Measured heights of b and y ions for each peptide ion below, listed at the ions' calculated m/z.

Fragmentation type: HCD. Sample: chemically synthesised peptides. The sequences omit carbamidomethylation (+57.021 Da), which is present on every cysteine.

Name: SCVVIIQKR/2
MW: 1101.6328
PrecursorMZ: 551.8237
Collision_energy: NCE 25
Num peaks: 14
175.119 12 y(1)
248.070 61 b(2)
347.138 64 b(3)
378.758 5 y(6)^2+
428.292 29 y(7)^2+
431.272 14 y(3)
446.207 40 b(4)
508.308 5 y(8)^2+
544.357 50 y(4)
559.291 18 b(5)
657.441 72 y(5)
672.375 5 b(6)
756.509 100 y(6)
855.577 60 y(7)

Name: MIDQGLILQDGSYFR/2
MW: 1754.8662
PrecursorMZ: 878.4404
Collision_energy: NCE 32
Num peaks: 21
175.119 14 y(1)
245.132 21 b(2)
322.187 8 y(2)
360.159 15 b(3)
485.251 6 y(3)
488.217 4 b(4)
545.239 16 b(5)
549.783 1 y(9)^2+
572.283 4 y(4)
629.304 60 y(5)
658.323 14 b(6)
744.331 30 y(6)
771.407 6 b(7)
872.390 46 y(7)
884.491 1 b(8)
985.474 100 y(8)
1098.558 68 y(9)
1211.642 17 y(10)
1268.663 39 y(11)
1396.722 7 y(12)
1511.749 19 y(13)

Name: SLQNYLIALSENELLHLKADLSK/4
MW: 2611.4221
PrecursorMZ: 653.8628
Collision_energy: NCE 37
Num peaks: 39
147.113 43 y(1)
201.123 74 b(2)
234.145 100 y(2)
329.182 25 b(3)
347.229 76 y(3)
387.740 1 y(7)^2+
443.225 31 b(4)
456.269 23 y(8)^2+
462.256 27 y(4)
512.811 15 y(9)^2+
532.958 1 y(14)^3+
533.293 46 y(5)
569.353 17 y(10)^2+
570.653 2 y(15)^3+
606.288 71 b(5)
633.874 11 y(11)^2+
661.388 48 y(6)
690.896 42 y(12)^2+
719.372 42 b(6)
755.417 24 y(13)^2+
774.472 39 y(7)
798.933 95 y(14)^2+
832.456 12 b(7)
842.471 1 y(22)^3+
855.475 38 y(15)^2+
890.994 44 y(16)^2+
903.493 8 b(8)
911.531 63 y(8)
947.536 15 y(17)^2+
1004.078 3 y(18)^2+
1024.615 30 y(9)
1085.609 2 y(19)^2+
1137.699 17 y(10)
1233.666 2 b(22)^2+
1266.742 6 y(11)
1346.695 2 b(12)
1380.785 6 y(12)
1509.827 2 y(13)
1596.859 4 y(14)

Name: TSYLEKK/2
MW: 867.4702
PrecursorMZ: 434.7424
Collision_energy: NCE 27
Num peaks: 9
147.113 70 y(1)
189.087 49 b(2)
275.208 28 y(2)
340.703 29 y(5)^2+
384.219 19 y(6)^2+
517.334 44 y(4)
594.277 5 b(5)
680.398 100 y(5)
767.430 40 y(6)

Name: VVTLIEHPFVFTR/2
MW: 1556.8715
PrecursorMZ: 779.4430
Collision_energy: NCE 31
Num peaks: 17
175.119 30 y(1)
199.144 25 b(2)
300.192 33 b(3)
413.276 14 b(4)
423.235 7 y(3)
452.245 11 y(7)^2+
573.309 9 y(9)^2+
629.851 11 y(10)^2+
669.372 5 y(5)
680.375 36 y(11)^2+
729.909 5 y(12)^2+
766.425 100 y(6)
903.484 62 y(7)
1032.526 72 y(8)
1145.610 38 y(9)
1258.694 16 y(10)
1359.742 21 y(11)

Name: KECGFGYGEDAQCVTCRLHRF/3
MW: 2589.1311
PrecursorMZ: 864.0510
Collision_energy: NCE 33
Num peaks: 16
166.086 14 y(1)
258.145 12 b(2)
322.187 12 y(2)
418.175 8 b(3)
459.246 10 y(3)
572.330 7 y(4)
622.265 7 b(5)
724.356 100 y(11)^2+
781.869 25 y(12)^2+
846.391 14 y(13)^2+
874.901 51 y(14)^2+
956.433 21 y(15)^2+
984.944 82 y(16)^2+
1058.478 27 y(17)^2+
1086.989 50 y(18)^2+
1167.004 60 y(19)^2+

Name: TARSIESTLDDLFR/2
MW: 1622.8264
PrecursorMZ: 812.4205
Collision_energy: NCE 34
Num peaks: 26
173.092 8 b(2)
175.119 53 y(1)
322.187 8 y(2)
329.193 20 b(3)
416.225 4 b(4)
435.271 100 y(3)
529.309 4 b(5)
550.298 69 y(4)
595.288 7 b(11)^2+
658.352 24 b(6)
665.325 6 y(5)
726.378 11 y(12)^2+
745.384 3 b(7)
761.897 7 y(13)^2+
778.409 4 y(6)
846.432 8 b(8)
879.457 9 y(7)
959.516 6 b(9)
966.489 36 y(8)
1074.543 52 b(10)
1095.532 29 y(9)
1189.570 83 b(11)
1208.616 12 y(10)
1295.648 29 y(11)
1302.654 11 b(12)
1449.722 9 b(13)

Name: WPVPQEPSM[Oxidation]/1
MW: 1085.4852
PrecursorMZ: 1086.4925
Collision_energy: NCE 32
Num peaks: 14
166.053 9 y(1)
253.085 21 y(2)
284.139 12 b(2)
350.138 85 y(3)
383.208 36 b(3)
479.181 15 y(4)
480.261 4 b(4)
607.239 4 y(5)
608.319 7 b(5)
704.292 100 y(6)
737.362 45 b(6)
803.360 7 y(7)
900.413 5 y(8)
921.446 4 b(8)

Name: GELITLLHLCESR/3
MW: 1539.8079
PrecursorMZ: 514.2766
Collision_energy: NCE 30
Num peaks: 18
175.119 4 y(1)
187.071 44 b(2)
262.151 16 y(2)
300.155 29 b(3)
391.194 2 y(3)
401.187 41 y(6)^2+
457.729 31 y(7)^2+
514.271 35 y(8)^2+
514.287 35 b(5)
551.224 23 y(4)
564.795 100 y(9)^2+
621.337 64 y(10)^2+
664.308 37 y(5)
677.879 33 y(11)^2+
801.367 49 y(6)
914.451 19 y(7)
1027.535 8 y(8)
1128.583 9 y(9)

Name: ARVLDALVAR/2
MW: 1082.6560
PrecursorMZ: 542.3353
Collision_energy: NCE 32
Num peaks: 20
175.119 47 y(1)
228.146 16 b(2)
246.156 5 y(2)
313.685 2 b(6)^2+
327.214 3 b(3)
345.224 3 y(3)
370.227 3 b(7)^2+
419.761 1 b(8)^2+
440.298 3 b(4)
458.309 9 y(4)
506.817 5 y(9)^2+
529.346 100 y(5)
555.325 84 b(5)
626.362 17 b(6)
644.373 30 y(6)
739.446 42 b(7)
757.457 34 y(7)
838.515 30 b(8)
856.525 51 y(8)
909.552 27 b(9)

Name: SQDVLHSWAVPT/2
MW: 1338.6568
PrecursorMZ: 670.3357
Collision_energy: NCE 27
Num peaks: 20
120.066 1 y(1)
216.098 1 b(2)
217.118 100 y(2)
316.187 2 y(3)
331.125 1 b(3)
387.224 1 y(4)
430.193 1 b(4)
477.227 1 b(8)^2+
512.746 2 b(9)^2+
543.277 1 b(5)
562.280 1 b(10)^2+
610.807 1 b(11)^2+
680.336 3 b(6)
767.368 3 b(7)
797.394 1 y(7)
910.478 1 y(8)
953.448 2 b(8)
1024.485 13 b(9)
1123.553 35 b(10)
1124.573 13 y(10)

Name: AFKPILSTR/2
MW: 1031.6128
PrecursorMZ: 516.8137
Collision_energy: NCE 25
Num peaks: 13
175.119 1 y(1)
219.113 3 b(2)
276.167 6 y(2)
343.713 4 y(6)^2+
347.208 3 b(3)
363.199 2 y(3)
407.761 24 y(7)^2+
444.261 1 b(4)
476.283 2 y(4)
481.295 2 y(8)^2+
589.367 3 y(5)
686.420 100 y(6)
814.515 6 y(7)

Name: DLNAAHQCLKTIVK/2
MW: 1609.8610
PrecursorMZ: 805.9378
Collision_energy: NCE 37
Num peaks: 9
147.113 100 y(1)
229.118 49 b(2)
246.181 59 y(2)
343.161 61 b(3)
622.294 57 b(6)
626.809 39 b(11)^2+
750.353 61 b(7)
910.384 47 b(8)
1023.468 52 b(9)

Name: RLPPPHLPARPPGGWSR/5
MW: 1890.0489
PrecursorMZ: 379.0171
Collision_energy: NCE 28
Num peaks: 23
175.119 22 y(1)
184.126 10 b(3)^2+
232.653 23 b(4)^2+
262.151 58 y(2)
270.192 100 b(2)
281.179 12 b(5)^2+
349.708 39 b(6)^2+
360.861 8 y(10)^3+
367.245 20 b(3)
411.584 12 b(11)^3+
444.242 17 y(12)^3+
448.230 10 y(3)
476.593 12 y(13)^3+
492.262 5 y(9)^2+
508.944 17 y(14)^3+
540.789 81 y(10)^2+
541.295 50 y(15)^3+
597.331 44 y(11)^2+
659.326 8 y(6)
665.860 16 y(12)^2+
698.410 8 b(6)
714.386 8 y(13)^2+
756.379 8 y(7)